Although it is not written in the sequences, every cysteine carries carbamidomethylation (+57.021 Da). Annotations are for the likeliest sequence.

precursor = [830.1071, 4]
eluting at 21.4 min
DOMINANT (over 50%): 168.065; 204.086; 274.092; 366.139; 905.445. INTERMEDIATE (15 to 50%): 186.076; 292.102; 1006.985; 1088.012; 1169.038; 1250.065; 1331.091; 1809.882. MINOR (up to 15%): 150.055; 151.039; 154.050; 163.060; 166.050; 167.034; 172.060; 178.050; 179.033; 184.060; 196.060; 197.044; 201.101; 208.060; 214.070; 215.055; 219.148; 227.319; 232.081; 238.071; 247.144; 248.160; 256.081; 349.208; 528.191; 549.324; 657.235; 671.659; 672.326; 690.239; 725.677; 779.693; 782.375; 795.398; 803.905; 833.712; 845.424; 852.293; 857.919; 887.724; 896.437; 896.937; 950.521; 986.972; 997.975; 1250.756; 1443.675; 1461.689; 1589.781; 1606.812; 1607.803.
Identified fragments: 248.160 = y2, 349.208 = y3, 549.324 = y5, 950.521 = y9, 247.144 = b2, 672.326 = y13-NH3^2, 1443.675 = b14-NH3, 219.148 = a2, 168.065 = HexNAc-2H2O, 186.076 = HexNAc-H2O, 204.086 = HexNAc, 274.092 = NeuAc-H2O, 292.102 = NeuAc, 366.139 = HexHexNAc, 528.191 = Hex2HexNAc, 657.235 = HexHexNAcNeuAc, 671.659 = Y2^3, 725.677 = Y3^3, 779.693 = Y4^3, 803.905 = Y0^2, 833.712 = Y5^3, 905.445 = Y1^2, 1006.985 = Y2^2, 1088.012 = Y3^2, 1169.038 = Y4^2, 1250.065 = Y5^2, 1606.812 = Y0, 1809.882 = Y1, 1607.803 = Y0+i
Interpretation: FVEGSHN[Glycan:HexNAc3Hex5NeuAc1]STVSLTTK 0.90
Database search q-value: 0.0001 | Order not shown by the fragments: F1-V2, E3-H6, N7-V10, S11-L12, T14-K15

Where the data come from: Sample details: material: plasma. Protease used: trypsin. The spectra were recorded with HCD fragmentation.